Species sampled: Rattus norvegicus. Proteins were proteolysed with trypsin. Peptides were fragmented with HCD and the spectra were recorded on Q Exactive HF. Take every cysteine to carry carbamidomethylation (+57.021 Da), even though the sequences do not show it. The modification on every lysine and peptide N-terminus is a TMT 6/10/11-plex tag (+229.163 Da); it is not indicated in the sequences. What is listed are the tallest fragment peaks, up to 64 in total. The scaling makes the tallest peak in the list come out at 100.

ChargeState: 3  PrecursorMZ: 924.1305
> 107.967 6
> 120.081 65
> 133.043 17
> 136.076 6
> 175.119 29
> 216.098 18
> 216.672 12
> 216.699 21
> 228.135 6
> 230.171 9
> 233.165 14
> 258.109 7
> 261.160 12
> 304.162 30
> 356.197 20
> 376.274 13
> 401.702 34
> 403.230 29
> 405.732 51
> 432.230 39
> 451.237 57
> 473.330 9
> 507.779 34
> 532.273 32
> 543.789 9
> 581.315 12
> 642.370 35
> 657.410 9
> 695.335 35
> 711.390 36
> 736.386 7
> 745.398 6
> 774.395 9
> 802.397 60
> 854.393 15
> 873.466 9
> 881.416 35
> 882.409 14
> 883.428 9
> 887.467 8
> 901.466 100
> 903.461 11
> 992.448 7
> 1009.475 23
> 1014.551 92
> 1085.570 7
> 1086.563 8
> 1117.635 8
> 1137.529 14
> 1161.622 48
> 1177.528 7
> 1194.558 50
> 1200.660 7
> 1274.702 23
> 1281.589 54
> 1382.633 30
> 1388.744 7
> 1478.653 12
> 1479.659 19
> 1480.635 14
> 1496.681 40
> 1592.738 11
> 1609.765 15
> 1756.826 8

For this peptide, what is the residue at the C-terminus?
Arginine, symbol R.

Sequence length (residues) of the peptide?
21 residues long.

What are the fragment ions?
120.081: imm F
133.043: imm C(cam)
136.076: imm Y
175.119: y(1)+
216.098: int. NT
228.135: int. LN
230.171: cleaved tag
233.165: int. LF-CO
261.160: int. LF
304.162: y(2)+
403.230: y(3)+
432.230: b(2)+
532.273: y(4)+
642.370: b(4)+
695.335: y(5)+
802.397: b(5)+
873.466: a(6)+
881.416: y(6)+
901.466: b(6)+
992.448: y(7)-NH3+
1009.475: y(7)+
1014.551: b(7)+
1137.529: y(8)+
1161.622: b(8)+
1177.528: y(9)-NH3+
1194.558: y(9)+
1274.702: b(9)+
1281.589: y(10)+
1382.633: y(11)+
1388.744: b(10)+
1479.659: y(12)-NH3+
1496.681: y(12)+
1592.738: y(13)-NH3+
1609.765: y(13)+
1756.826: y(14)+

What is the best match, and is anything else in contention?
SDPLCVLFLNTSGQQWYEVER, probability 99%

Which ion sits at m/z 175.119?
Ion y(1)+ is the peak at m/z 175.119: the last residue (R), charge 1+.